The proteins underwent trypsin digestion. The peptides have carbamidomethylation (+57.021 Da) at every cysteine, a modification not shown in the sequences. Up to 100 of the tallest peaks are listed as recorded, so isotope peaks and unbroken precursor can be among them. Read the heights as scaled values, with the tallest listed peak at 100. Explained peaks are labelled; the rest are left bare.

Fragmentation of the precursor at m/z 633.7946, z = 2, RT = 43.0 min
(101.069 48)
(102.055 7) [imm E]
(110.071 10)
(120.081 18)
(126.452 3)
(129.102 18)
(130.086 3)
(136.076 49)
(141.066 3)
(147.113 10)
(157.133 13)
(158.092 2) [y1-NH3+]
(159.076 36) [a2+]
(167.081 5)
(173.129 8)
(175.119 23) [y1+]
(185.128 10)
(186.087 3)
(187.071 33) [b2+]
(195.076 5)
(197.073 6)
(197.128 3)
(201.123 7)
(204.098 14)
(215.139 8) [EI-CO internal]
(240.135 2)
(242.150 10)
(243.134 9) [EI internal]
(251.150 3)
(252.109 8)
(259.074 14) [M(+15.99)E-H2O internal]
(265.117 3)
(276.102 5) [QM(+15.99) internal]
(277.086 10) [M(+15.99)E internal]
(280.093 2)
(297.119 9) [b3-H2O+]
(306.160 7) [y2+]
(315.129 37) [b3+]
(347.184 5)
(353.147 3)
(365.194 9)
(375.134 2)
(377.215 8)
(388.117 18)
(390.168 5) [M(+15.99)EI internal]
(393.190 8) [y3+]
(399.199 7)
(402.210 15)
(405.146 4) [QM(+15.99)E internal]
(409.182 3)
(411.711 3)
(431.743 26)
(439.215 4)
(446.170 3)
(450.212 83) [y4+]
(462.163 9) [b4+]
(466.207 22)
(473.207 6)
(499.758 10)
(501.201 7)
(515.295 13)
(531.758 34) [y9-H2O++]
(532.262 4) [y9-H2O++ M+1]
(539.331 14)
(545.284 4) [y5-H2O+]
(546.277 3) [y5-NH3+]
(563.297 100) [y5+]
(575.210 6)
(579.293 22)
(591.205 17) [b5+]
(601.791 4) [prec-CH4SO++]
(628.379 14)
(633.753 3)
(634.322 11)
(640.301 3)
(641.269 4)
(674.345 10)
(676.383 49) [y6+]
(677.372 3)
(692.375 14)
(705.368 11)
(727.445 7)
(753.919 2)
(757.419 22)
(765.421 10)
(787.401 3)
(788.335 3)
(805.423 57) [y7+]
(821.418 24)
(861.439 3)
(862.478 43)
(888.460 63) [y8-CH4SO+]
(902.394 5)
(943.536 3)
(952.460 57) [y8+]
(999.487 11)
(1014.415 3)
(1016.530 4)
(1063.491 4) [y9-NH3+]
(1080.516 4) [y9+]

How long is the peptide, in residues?
It has 11 residues.

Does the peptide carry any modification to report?
Yes, it is modified: oxidation on M4.

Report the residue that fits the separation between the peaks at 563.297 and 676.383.
Spacing 113.086 -> leucine or isoleucine (L/I), residue mass 113.084.

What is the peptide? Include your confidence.
1) DAQM(+15.99)EIIGSMR [very high, 99%]

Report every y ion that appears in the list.
y1, y2, y3, y4, y5, y6, y7, y8 and y9.